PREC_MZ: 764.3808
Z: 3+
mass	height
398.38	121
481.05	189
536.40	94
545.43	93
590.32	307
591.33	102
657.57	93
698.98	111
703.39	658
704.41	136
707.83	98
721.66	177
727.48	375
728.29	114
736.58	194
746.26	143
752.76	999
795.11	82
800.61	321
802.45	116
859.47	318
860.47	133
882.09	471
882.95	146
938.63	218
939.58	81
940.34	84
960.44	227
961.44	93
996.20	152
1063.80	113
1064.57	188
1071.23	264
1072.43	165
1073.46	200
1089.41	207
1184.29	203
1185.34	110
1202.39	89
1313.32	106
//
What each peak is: 590.32 (y5); 703.39 (y6); 802.45 (y7); 859.47 (y8); 960.44 (y9); 800.61 (y14²⁺); 882.09 (y15²⁺); 938.63 (y16²⁺); 996.20 (y17²⁺); 721.66 (y19³⁺); 1089.41 (b9); 1202.39 (b10); 795.11 (b14²⁺); 940.34 (b8-H2O); 707.83 (b12-H2O²⁺); 536.40 (y10-H2O²⁺ or b9-H2O²⁺); 545.43 (y10²⁺ or b9²⁺); 591.33 (y5 iso1); 704.41 (y6 iso1); 860.47 (y8 iso1); 961.44 (y9 iso1)
Peptide: EGNDLYHEMIETGVISLKDK
Certainty: very high, 99%
Chemical formula: C99H159N25O35S; Calculated mass: 2290.1151 Da; Mass error: +2.4 ppm; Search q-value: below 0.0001; Species: Bemisia tabaci; Measured neutral mass: 2290.121 Da

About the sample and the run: The sample was obtained from Bemisia tabaci. Recorded for this sample: material: whole adult insects; medium: cotton seedlings. The peptides result from digestion with trypsin. MS used: LTQ Orbitrap Velos. Fragment masses are of low resolution, good to about 0.5 m/z.